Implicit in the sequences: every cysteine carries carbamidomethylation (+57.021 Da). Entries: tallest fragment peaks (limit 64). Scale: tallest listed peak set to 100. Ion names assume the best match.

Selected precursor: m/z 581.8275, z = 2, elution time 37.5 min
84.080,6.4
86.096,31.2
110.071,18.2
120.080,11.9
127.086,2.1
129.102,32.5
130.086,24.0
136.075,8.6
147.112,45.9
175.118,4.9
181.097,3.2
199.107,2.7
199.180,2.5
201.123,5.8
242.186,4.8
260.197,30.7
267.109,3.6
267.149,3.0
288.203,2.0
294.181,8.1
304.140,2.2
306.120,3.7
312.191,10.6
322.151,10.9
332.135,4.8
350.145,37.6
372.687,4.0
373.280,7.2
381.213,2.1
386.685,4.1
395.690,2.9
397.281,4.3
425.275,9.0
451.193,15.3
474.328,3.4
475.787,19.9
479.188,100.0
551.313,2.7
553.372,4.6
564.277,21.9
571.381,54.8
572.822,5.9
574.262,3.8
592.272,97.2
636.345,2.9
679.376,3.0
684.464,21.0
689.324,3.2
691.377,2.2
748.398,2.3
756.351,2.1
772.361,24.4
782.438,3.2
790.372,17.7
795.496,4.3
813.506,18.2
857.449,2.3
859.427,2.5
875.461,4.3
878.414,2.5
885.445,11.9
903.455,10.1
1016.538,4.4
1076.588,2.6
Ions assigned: imm K-NH3 84.08, imm L/I 86.10, imm H 110.07, y1-H2O 129.10, y1-NH3 130.09, y1 147.11, internal PT-H2O 181.10, internal PT 199.11, y2-H2O 242.19, y2 260.20, internal HE 267.11, internal IPT-H2O 294.18, internal IPT 312.19, a3 322.15, b3-H2O 332.14, b3 350.15, y3 373.28, b7-H2O++ 386.69, b7++ 395.69, internal IPTL 425.28, a4 451.19, y4 474.33, y8++ 475.79, b4 479.19, y5-H2O 553.37, a5 564.28, y5 571.38, p-H2O++ 572.82, b5-H2O 574.26, b5 592.27, y6 684.46, b6 689.32, b7-H2O 772.36, b7 790.37, y7-H2O 795.50, y7 813.51, a8 875.46, b8-H2O 885.45, b8 903.46, b9 1016.54
First choice: [-18.0106]-ETHEIPTLLK
How sure: 75%
Measured neutral mass: 1161.640 Da

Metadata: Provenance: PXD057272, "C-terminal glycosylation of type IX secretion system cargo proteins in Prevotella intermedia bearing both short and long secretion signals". Organism of origin: Prevotella intermedia ATCC 25611 = DSM 20706. The sample: strain: ATCC 25611; medium: brain-heart infusion and tryptic soy broth with hemin, vitamin K and cysteine; time: 24 h growth. The protease used was trypsin. The data come from Orbitrap Fusion Lumos.